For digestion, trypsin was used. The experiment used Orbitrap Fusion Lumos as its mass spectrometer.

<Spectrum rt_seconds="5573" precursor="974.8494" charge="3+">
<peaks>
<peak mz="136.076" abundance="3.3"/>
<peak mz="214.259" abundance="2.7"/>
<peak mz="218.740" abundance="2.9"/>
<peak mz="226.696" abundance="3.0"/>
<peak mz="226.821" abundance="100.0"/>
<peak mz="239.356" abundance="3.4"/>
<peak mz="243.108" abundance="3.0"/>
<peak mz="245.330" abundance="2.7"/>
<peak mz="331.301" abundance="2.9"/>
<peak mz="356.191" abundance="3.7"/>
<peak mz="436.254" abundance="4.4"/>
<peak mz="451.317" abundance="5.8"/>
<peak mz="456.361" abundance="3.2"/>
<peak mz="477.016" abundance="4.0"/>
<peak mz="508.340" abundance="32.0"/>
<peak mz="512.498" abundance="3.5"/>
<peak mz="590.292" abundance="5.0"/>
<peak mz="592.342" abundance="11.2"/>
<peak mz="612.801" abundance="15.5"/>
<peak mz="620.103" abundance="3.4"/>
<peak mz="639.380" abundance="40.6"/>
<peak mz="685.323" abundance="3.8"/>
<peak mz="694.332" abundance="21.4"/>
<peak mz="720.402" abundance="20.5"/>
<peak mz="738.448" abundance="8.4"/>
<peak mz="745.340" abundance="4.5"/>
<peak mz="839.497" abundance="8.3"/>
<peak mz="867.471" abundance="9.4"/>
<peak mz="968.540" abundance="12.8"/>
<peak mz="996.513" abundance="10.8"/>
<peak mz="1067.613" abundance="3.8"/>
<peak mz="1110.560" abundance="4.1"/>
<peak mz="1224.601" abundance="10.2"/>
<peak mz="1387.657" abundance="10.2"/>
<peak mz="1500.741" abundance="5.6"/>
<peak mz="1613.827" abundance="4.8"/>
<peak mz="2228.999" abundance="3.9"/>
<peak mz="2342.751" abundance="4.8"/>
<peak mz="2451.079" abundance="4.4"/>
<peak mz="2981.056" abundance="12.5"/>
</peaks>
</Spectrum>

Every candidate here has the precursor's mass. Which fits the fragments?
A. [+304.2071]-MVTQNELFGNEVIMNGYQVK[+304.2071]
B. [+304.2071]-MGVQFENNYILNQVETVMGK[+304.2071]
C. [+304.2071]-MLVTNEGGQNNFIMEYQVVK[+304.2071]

Answer: B
b and y ions with a match: 2 for A, 17 for B and 2 for C.

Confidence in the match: 99%
Interpreted peaks: y1 451.317, y2 508.340, y3 639.380, y4 738.448, y5 839.497, y6 968.540, y7 1067.613, b1 436.254, b3 592.342, b4 720.402, b5 867.471, b6 996.513, b7 1110.560, b8 1224.601, b9 1387.657, b10 1500.741, b11 1613.827, internal NQ 243.108, internal LNQ 356.191, imm Y 136.076